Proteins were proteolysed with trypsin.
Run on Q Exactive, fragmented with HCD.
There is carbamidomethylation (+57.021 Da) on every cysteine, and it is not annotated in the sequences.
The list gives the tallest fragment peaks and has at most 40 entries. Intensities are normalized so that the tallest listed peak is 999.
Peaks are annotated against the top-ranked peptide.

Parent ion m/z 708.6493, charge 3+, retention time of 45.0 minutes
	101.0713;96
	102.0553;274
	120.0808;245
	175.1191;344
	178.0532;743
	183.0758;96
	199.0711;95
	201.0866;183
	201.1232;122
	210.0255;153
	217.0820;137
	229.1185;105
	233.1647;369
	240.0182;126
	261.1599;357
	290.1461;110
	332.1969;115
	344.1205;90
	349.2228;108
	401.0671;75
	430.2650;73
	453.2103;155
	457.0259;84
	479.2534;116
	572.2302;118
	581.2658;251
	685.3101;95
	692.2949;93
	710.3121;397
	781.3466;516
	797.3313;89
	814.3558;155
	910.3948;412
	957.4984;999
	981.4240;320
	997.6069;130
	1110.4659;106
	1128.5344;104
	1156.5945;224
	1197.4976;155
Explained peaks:
175.12  y1
290.15  y2
453.21  y3
581.27  y4
710.31  y5
781.35  y6
910.39  y7
981.42  y8
1110.47  y9
1197.50  y10
229.12  b2
572.23  b5
685.31  b6
814.36  b7
692.29  y5-H2O
797.33  b7-NH3
201.12  a2
183.08  internal EA-H2O
199.07  internal SE-H2O
201.09  internal EA
217.08  internal SE
344.12  internal NND
101.07  Q immonium
102.06  E immonium
Best match: VENNDIELSEAEAEQYDR, probability 0.99
PTMs: none
Error: -1.4 ppm
Matched intensity: 53%
Bonds covered: 14 of 17
Observed mass: 2122.926 Da